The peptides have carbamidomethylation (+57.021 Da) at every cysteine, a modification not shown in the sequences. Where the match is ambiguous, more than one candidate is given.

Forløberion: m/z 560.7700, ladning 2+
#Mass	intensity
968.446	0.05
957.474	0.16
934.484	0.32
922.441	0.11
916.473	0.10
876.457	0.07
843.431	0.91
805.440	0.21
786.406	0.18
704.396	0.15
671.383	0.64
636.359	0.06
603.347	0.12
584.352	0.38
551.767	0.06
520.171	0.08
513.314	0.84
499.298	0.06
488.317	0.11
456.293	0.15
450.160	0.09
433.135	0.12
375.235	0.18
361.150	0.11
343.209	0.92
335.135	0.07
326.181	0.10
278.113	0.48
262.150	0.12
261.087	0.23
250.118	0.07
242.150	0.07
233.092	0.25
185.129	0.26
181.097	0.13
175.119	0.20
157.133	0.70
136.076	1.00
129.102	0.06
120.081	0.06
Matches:
  YNGDSAGLPAR: confident
Modified residues: none; Elemental formula: C47H73N15O17; Bonds covered: 9 of 10; Protein match: Ubiquitin-like modifier-activating enzyme ATG7 (ATG7, O95352); Protein positions: 52-62
Peak labels:
imm. Y 136.076
y1 175.119
int(AGL) 242.150
a2 250.118
b2-NH3 261.087
b2 278.113
y3-NH3 326.181
b3 335.135
y3 343.209
b4-NH3 433.135
b4 450.160
y4 456.293
y5 513.314
b5-NH3 520.171
prec-H2O²⁺ 551.767
y6 584.352
y7 671.383
y8 786.406
y9 843.431
y10 957.474

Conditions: Source species: Homo sapiens. Fragmentation used: HCD.